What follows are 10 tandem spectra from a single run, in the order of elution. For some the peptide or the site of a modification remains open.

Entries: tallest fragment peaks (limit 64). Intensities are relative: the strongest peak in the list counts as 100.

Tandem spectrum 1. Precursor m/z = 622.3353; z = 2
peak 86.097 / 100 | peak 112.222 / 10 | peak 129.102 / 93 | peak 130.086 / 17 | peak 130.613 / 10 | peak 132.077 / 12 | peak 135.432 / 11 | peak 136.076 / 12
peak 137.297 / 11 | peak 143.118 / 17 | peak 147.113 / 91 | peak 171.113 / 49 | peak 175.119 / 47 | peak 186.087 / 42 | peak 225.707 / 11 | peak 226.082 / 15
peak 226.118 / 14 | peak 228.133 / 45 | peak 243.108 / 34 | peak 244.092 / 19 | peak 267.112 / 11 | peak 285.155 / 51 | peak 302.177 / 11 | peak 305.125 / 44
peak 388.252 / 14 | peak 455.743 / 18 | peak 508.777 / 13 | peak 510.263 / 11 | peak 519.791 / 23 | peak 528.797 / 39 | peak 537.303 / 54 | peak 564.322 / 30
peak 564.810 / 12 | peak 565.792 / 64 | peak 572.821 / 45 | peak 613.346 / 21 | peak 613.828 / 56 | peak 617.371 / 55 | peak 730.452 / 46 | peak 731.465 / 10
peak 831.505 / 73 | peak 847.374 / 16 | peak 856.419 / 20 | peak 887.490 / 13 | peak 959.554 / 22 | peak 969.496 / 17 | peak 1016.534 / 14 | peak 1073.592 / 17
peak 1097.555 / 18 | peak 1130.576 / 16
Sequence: INEEVRDLQK [high]
Taxon: Psylliodes chrysocephalus
Fragment annotation:
86.097: imm. L/I
129.102: y1-H2O
130.086: y1-NH3
147.113: y1
228.133: b2
388.252: y3
565.792: y9++
856.419: b7
887.490: y7
969.496: b8
1016.534: y8
1097.555: b9
1130.576: y9
Probable second peptide in the scan: VANQTLSNLKR/2 at m/z 622.36, with b2 171.113, y1 175.119, b3 285.155, y5 617.371, y6 730.452, y7 831.505, y8 959.554

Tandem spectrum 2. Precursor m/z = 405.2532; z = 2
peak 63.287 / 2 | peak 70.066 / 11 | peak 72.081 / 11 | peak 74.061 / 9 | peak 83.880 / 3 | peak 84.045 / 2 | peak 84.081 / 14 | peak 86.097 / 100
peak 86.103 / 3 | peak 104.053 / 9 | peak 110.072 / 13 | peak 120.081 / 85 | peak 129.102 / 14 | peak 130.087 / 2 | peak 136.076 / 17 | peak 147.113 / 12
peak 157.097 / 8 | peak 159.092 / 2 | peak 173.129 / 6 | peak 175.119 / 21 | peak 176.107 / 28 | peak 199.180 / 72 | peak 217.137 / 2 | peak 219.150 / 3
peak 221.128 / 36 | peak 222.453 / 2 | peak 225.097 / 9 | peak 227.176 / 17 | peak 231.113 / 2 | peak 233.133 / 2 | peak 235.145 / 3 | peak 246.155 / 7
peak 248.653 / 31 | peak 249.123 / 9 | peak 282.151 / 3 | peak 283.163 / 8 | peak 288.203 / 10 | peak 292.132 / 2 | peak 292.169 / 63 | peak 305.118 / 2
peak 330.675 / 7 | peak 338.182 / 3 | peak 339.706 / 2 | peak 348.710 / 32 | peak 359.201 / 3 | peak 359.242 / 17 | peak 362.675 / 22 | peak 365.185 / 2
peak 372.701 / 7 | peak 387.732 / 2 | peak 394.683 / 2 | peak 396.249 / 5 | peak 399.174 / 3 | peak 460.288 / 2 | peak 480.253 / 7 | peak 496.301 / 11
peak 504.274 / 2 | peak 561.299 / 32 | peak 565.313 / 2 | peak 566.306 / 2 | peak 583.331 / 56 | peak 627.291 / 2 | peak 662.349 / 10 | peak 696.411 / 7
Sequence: LLSHLAR [high]
Taxon: Psylliodes chrysocephalus
Fragment annotation:
86.097: imm. L/I
110.072: imm. H
175.119: y1
199.180: a2
225.097: internal SH
227.176: b2
246.155: y2
248.653: y4++
283.163: y5-H2O++
292.169: y5++
338.182: internal LSH
339.706: y6-H2O++
348.710: y6++
359.242: y3
396.249: precursor-H2O++
496.301: y4
566.306: y5-NH3
583.331: y5
696.411: y6

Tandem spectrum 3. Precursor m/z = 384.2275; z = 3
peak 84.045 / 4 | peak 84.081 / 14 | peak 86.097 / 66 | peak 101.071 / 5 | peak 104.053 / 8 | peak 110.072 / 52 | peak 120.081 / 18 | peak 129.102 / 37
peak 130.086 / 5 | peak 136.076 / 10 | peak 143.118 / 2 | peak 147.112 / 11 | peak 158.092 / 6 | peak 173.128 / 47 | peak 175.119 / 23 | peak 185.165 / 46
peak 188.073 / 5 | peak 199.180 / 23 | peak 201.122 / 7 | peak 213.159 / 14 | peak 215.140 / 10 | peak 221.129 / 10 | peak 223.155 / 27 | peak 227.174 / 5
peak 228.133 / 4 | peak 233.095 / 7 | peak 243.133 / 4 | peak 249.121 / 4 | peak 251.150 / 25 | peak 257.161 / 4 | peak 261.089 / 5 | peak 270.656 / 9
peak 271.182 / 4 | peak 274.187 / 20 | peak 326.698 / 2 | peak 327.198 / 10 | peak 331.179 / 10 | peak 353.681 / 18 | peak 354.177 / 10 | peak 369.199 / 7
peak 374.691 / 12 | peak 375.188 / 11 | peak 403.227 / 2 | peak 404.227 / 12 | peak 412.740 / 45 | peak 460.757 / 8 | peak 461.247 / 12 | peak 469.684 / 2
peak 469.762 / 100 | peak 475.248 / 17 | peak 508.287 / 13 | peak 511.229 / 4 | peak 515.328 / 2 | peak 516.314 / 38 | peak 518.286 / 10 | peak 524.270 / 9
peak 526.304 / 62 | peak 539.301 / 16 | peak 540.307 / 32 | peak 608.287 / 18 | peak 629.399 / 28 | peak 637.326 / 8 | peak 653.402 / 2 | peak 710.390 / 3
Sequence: VLNPGERPIR [high]
Taxon: Psylliodes chrysocephalus
Fragment annotation:
84.045: imm. E-H2O
86.097: imm. L/I
158.092: y1-NH3
175.119: y1
185.165: a2
213.159: b2
271.182: y4++
326.698: y5-H2O++
404.227: y7-NH3++
412.740: y7++
460.757: y8-H2O++
461.247: y8-NH3++
469.762: y8++
526.304: y9++
710.390: y6-NH3

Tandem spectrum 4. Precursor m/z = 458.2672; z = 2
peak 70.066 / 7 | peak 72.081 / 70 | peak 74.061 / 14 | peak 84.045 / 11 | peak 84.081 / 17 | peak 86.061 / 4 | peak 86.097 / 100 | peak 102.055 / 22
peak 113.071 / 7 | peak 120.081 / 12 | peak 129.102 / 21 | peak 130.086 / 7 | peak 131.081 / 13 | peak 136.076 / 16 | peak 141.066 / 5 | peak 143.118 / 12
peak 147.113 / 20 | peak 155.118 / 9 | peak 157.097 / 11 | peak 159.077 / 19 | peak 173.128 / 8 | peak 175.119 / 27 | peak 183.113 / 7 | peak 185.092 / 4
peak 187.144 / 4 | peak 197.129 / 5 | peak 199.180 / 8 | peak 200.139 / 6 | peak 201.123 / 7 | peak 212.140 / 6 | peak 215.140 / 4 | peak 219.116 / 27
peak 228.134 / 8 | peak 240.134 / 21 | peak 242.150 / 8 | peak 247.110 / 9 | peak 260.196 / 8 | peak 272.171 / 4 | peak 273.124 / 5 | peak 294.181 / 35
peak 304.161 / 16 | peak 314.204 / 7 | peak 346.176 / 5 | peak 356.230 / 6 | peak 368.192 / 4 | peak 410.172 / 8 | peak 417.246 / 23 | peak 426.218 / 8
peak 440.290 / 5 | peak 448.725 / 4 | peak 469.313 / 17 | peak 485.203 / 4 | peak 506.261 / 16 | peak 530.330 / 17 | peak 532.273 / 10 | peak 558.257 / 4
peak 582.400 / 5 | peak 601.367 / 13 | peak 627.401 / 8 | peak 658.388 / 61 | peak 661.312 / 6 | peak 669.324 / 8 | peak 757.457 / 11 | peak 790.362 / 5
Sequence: GTVGALLER [very high]
Taxon: Psylliodes chrysocephalus
Fragment annotation:
72.081: imm. V
74.061: imm. T
84.045: imm. E-H2O
86.097: imm. L/I
102.055: imm. E
129.102: internal VG-CO
131.081: a2
141.066: b2-H2O
157.097: internal VG
159.077: b2
173.128: internal TV-CO
175.119: y1
183.113: internal TV-H2O
201.123: internal TV
228.134: internal VGA
240.134: b3-H2O
242.150: internal GAL
304.161: y2
368.192: b5-H2O
417.246: y3
530.330: y4
601.367: y5
658.388: y6
757.457: y7
Probable second peptide in the scan: KVQLIEEDLER/3 at m/z 457.92, with b3 356.230, b4 469.313, y4 532.273, b5 582.400, y5 661.312, y6 790.362

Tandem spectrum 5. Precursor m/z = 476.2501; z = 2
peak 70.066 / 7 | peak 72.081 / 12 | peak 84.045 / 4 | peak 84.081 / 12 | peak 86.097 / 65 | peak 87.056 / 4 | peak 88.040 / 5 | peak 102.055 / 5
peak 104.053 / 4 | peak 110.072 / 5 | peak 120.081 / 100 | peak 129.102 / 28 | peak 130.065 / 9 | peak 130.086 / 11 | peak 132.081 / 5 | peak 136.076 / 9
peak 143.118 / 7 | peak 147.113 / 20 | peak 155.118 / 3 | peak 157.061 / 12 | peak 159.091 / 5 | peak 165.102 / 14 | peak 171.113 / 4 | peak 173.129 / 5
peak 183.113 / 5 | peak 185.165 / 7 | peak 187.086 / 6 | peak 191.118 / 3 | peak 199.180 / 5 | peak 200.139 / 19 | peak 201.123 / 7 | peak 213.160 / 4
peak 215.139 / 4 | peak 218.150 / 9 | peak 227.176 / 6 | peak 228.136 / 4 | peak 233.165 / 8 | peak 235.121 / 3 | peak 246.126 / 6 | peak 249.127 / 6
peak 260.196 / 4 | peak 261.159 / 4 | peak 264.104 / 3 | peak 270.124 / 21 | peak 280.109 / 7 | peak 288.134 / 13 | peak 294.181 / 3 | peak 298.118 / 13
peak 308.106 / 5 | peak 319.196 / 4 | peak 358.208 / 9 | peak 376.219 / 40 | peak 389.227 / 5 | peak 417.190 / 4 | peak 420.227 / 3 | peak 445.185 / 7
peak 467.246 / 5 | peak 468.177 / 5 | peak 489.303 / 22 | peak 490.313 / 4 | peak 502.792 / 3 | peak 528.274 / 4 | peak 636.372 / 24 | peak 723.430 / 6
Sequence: EWFLGTAK [very high]
Taxon: Psylliodes chrysocephalus
Fragment annotation:
84.045: imm. E-H2O
84.081: imm. K-NH3
86.097: imm. L/I
102.055: a1
120.081: imm. F
129.102: y1-H2O
130.086: y1-NH3
143.118: internal LG-CO
147.113: y1
159.091: imm. W
171.113: internal LG
200.139: y2-H2O
201.123: y2-NH3
218.150: y2
233.165: internal FL-CO
261.159: internal FL
288.134: a2
298.118: b2-H2O
319.196: y3
358.208: y4-H2O
376.219: y4
445.185: b3-H2O
467.246: precursor-H2O++
489.303: y5
636.372: y6

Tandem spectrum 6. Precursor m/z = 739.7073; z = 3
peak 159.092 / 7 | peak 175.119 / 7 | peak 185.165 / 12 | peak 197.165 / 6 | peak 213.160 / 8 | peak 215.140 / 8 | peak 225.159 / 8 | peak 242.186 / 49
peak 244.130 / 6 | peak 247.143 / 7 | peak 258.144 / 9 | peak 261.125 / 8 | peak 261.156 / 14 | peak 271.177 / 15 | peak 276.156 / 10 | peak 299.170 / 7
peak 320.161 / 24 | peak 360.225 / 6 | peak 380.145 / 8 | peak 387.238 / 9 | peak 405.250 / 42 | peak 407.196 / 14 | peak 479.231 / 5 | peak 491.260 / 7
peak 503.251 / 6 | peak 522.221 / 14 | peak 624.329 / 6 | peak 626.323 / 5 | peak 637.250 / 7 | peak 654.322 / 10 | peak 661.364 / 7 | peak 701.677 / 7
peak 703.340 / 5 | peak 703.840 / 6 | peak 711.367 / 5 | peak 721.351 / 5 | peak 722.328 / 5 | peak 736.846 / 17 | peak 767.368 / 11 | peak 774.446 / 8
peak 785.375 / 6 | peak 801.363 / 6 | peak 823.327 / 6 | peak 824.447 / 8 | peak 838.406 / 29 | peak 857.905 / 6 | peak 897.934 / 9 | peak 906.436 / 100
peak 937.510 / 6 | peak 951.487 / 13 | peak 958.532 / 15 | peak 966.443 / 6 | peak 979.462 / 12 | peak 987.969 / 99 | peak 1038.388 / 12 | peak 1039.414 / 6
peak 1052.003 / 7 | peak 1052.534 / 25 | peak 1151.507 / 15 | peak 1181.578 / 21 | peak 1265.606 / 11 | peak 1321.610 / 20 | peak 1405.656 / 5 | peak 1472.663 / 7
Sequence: unassigned

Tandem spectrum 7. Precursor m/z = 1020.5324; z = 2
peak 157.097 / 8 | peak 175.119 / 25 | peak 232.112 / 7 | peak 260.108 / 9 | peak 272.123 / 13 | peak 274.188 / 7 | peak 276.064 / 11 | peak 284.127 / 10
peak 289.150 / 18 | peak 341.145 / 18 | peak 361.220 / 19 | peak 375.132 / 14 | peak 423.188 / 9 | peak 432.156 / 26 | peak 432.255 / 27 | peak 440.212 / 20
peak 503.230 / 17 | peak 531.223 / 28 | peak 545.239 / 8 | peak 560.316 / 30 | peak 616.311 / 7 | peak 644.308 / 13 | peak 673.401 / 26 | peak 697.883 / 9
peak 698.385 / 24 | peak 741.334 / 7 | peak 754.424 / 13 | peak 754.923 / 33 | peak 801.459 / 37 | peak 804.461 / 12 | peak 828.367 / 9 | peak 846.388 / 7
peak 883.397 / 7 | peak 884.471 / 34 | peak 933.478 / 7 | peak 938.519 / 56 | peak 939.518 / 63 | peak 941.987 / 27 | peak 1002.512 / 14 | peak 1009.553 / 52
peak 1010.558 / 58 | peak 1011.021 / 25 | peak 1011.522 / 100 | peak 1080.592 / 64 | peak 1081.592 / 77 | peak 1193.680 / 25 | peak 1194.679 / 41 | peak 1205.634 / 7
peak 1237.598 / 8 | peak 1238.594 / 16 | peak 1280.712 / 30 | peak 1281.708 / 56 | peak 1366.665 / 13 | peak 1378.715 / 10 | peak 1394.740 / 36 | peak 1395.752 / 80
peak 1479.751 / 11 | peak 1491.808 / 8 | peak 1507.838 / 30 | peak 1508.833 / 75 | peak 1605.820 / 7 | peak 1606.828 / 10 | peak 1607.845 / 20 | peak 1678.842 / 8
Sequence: no reliable match
Seems to contain ions of: GVDC[Carbamidomethyl]VLNSLAAHQLQASVR/2 at m/z 1019.53, with b2 157.097, y1 175.119, b3 272.123, y2 274.188, y3 361.220, b4 432.156, y4 432.255, b5 531.223, y5 560.316, b6 644.308, y6 673.401, y7 801.459, y8 938.519, y9 1009.553, y10 1080.592, y11 1193.680, b12 1237.598, y12 1280.712, y14 1507.838

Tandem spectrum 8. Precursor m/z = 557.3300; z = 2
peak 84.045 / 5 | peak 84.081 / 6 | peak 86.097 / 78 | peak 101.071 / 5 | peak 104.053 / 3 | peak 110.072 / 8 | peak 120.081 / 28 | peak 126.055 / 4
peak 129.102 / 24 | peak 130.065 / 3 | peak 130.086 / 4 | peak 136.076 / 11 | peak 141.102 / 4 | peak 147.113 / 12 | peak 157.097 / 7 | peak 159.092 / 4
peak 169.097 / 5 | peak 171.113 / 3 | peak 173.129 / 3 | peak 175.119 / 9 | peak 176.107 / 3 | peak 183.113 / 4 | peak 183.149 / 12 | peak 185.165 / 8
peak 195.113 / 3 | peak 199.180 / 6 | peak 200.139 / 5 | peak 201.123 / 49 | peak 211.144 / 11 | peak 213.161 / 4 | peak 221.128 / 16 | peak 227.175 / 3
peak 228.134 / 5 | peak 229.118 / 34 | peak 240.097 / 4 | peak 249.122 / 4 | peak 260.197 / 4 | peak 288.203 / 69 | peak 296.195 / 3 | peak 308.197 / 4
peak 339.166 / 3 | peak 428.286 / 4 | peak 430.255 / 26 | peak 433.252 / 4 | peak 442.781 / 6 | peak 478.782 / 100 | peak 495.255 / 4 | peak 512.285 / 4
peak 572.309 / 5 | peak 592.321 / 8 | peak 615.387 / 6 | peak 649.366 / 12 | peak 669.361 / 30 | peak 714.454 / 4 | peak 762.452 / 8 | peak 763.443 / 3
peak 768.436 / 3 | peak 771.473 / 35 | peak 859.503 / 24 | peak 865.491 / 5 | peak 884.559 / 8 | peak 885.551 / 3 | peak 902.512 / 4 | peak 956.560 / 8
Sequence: none found

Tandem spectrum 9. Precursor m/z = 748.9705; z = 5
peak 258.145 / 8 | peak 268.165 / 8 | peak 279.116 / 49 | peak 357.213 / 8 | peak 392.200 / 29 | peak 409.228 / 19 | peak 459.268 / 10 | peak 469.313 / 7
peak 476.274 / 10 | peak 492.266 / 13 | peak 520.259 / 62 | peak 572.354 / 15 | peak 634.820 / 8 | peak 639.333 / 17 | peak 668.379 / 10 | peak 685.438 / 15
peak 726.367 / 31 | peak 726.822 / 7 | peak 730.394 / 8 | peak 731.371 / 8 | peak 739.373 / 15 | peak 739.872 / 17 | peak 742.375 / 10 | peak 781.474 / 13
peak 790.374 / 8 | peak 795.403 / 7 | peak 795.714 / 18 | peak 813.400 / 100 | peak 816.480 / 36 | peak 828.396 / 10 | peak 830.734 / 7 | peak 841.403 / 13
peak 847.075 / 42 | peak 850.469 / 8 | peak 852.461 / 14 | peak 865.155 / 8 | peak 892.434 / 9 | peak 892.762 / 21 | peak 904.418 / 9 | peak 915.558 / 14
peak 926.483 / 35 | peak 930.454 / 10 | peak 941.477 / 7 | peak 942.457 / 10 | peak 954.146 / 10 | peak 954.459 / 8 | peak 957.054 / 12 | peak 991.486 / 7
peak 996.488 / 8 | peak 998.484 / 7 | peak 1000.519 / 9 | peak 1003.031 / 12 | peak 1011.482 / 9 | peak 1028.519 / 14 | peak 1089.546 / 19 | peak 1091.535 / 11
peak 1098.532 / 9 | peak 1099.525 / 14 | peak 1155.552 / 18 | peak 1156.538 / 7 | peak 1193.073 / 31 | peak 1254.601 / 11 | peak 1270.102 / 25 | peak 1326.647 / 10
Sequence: TSGLNFNSHIGESLFHLHTYEPGLYISSYSLEK [high]
Taxon: Psylliodes chrysocephalus
Fragment annotation:
258.145: y2-H2O
268.165: internal PGL
476.274: y4
639.333: y5
726.367: y6
795.714: b21+++
813.400: y7
847.075: b23+++
926.483: y8
996.488: b18++
1000.519: y17++
1089.546: y9
1193.073: b21++
1270.102: b23++
1326.647: b24++

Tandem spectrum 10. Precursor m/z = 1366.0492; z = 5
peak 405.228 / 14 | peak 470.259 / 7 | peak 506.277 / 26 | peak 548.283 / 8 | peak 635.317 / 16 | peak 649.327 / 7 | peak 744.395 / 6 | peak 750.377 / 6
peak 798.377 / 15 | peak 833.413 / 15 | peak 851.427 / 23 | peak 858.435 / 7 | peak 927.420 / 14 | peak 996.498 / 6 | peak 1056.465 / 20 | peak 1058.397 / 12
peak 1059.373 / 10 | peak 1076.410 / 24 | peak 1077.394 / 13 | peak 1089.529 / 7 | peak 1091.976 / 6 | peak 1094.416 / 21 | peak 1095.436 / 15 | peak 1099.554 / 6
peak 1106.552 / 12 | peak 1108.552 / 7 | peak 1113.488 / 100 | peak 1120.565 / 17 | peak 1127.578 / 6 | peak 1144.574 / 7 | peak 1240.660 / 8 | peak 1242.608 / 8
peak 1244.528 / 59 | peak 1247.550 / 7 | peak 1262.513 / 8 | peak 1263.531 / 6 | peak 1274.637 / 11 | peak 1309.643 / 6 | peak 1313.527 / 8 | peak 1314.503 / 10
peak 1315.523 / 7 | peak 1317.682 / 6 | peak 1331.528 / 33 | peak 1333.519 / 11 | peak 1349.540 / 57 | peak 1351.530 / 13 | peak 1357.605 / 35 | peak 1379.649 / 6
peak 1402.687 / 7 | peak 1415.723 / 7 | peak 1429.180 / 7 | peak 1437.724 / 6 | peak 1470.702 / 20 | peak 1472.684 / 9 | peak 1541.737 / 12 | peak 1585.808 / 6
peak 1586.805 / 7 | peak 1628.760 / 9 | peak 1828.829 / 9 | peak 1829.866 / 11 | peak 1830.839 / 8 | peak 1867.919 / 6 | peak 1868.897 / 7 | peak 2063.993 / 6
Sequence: not identified

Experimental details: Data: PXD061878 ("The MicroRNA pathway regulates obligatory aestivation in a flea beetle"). Material from Psylliodes chrysocephalus was analysed. The sample: material: whole body, adult females (pool of 4). Digestion of the proteins employed trypsin. MS2 spectra: HCD, acquired on Q Exactive.